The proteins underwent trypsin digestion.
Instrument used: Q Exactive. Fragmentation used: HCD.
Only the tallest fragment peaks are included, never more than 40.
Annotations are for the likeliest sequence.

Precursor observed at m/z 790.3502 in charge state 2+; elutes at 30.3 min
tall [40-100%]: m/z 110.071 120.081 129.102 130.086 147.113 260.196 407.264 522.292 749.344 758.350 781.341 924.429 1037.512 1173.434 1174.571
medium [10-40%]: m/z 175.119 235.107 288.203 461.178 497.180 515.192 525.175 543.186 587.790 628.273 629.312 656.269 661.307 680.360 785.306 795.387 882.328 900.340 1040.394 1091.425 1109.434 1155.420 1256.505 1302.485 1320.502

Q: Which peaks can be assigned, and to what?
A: imm(H) at 110.07 | imm(F) at 120.08 | y1-H2O at 129.10 | y1-NH3 at 130.09 | y1 at 147.11 | y2 at 260.20 | y3 at 407.26 | a4 at 515.19 | y4 at 522.29 | b4-H2O at 525.18 | b4 at 543.19 | y10^2 at 587.79 | a5 at 628.27 | y11-CH4SO^2 at 629.31 | b5 at 656.27 | y11^2 at 661.31 | y6 at 680.36 | prec-CH4SO^2 at 758.35 | prec-H2O^2 at 781.34 | b6 at 785.31 | y7 at 795.39 | b7-H2O at 882.33 | b7 at 900.34 | y8 at 924.43 | y9 at 1037.51 | b9-H2O at 1040.39 | b10-CH4SO at 1109.43 | b10-H2O at 1155.42 | b10 at 1173.43 | y10 at 1174.57 | b11-CH4SO at 1256.51 | b11-H2O at 1302.49 | b11 at 1320.50

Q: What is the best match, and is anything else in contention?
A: EEM[Oxidation]HLEDSAN[Deamidated]FIK
P(correct): 99%

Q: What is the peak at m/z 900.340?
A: The peak at m/z 900.340 is b7: the first 7 residues (EEMHLED), charge 1+.